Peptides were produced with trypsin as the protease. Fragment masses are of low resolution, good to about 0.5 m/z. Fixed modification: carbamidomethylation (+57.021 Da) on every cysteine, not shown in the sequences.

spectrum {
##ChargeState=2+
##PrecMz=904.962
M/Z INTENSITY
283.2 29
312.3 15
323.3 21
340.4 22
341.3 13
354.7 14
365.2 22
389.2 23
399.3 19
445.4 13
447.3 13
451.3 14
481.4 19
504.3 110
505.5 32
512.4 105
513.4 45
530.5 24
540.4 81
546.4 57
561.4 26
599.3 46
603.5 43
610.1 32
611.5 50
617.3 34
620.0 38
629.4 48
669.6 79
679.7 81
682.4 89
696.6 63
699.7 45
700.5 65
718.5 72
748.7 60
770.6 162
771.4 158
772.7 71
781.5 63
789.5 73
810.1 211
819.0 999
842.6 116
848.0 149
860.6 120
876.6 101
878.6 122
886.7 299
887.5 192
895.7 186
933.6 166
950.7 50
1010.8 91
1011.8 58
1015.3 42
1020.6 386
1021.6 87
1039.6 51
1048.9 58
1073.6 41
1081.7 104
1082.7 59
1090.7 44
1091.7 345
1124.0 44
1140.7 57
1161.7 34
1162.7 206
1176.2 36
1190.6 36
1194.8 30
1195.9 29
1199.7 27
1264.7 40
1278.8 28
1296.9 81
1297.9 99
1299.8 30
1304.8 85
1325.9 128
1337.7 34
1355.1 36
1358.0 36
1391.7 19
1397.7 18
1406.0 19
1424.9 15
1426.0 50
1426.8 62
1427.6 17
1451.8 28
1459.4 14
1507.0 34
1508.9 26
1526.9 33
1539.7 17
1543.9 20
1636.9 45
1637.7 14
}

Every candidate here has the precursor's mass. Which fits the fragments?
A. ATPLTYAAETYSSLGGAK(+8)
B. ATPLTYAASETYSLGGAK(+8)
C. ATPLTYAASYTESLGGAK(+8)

C, ATPLTYAASYTESLGGAK(+8). How many b and y ions does each candidate match? 16 for A, 18 for B and 21 for C.

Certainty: 0.99
Peak annotations: y3 283.2, y4 340.4, y6 540.4, y7 669.6, y8 770.6, y9 933.6, y10 1020.6, y11 1091.7, y11++ 546.4, y12 1162.7, y13 1325.9, y14 1426.8, y16++ 819.0, b7 718.5, b8 789.5, b9 876.6, b10 1039.6, b11 1140.7, b15 1526.9, y4-NH3 323.3, y11-H2O 1073.6, y16-H2O++ 810.1, y17-H2O++ 860.6, b6-H2O 629.4, b7-H2O 700.5, b14-H2O 1451.8, b15-H2O 1508.9